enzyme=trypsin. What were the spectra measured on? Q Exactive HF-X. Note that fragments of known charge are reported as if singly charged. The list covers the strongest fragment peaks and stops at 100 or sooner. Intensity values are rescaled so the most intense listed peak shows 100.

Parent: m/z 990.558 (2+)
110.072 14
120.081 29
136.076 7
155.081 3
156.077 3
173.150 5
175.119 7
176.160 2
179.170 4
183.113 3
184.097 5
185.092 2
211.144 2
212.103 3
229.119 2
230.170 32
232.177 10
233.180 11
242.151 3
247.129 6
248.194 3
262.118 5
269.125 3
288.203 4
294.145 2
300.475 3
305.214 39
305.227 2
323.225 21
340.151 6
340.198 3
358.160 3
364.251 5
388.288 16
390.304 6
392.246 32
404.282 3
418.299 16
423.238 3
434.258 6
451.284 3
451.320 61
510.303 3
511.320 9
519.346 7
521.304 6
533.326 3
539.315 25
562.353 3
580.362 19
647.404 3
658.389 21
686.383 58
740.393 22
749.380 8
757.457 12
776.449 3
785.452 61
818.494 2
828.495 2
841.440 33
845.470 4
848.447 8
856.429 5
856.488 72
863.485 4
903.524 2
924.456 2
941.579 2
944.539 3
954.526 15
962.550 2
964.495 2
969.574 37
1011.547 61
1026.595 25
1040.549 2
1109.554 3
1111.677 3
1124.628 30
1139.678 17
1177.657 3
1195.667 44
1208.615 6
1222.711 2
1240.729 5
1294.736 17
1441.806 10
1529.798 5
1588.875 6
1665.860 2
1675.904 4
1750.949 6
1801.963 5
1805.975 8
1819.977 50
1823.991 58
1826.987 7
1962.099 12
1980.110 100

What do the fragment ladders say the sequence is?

For the precursor at m/z 990.558 in charge state 2+, the neutral mass is 1979.101 Da.

y series, C-terminal end first, starting from the mass of water plus a proton (19.018):
y1 451.320: +432.302 = K(+304.21)
y2 580.362: +129.042 = E
y3 740.393: +160.031 = C(+57.02)
y4 841.440: +101.047 = T
y5 954.526: +113.086 = L/I
y6 1011.547: +57.021 = G
y7 1124.628: +113.081 = L/I
y8 1195.667: +71.039 = A
y9 1294.736: +99.069 = V
y10 1441.806: +147.070 = F
y11 1588.875: +147.069 = F
MH+ exceeds the last y ion by 391.23, corresponding to S with the terminal +304.21

The b series goes from the N-terminus, and its starting value is a proton (1.007):
b1 392.246: +391.239 = S with the terminal +304.21
b2 539.315: +147.069 = F
b3 686.383: +147.068 = F
b4 785.452: +99.069 = V
b5 856.488: +71.036 = A
b6 969.574: +113.086 = L/I
b7 1026.595: +57.021 = G
b8 1139.678: +113.083 = L/I
b9 1240.729: +101.051 = T
b11 1529.798: +289.069 = a gap that could be C(+57.02) + E
Remainder from the last b ion to MH+ minus water: 432.30 = K(+304.21)

Record: peptide [+304.2071]-SFFVALGLTC[+57.0215]EK[+304.2071], matched; mass 1979.105 Da, calculated. The steps do not tell L from I, so the letters chosen there are not shown by the ladders.

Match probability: 0.99
Peak assignments: 120.081 -> imm(F) | 242.151 -> int ALG | 305.214 -> tag ion | 364.251 -> a1 | 392.246 -> b1 | 451.320 -> y1 | 511.320 -> a2 | 521.304 -> b2-H2O | 539.315 -> b2 | 562.353 -> y2-H2O | 580.362 -> y2 | 658.389 -> a3 | 686.383 -> b3 | 740.393 -> y3 | 757.457 -> a4 | 785.452 -> b4 | 828.495 -> a5 | 841.440 -> y4 | 856.488 -> b5 | 941.579 -> a6 | 954.526 -> y5 | 969.574 -> b6 | 1011.547 -> y6 | 1026.595 -> b7 | 1111.677 -> a8 | 1124.628 -> y7 | 1139.678 -> b8 | 1177.657 -> y8-H2O | 1195.667 -> y8 | 1222.711 -> b9-H2O | 1240.729 -> b9 | 1294.736 -> y9 | 1441.806 -> y10 | 1529.798 -> b11 | 1588.875 -> y11 | 1980.110 -> prec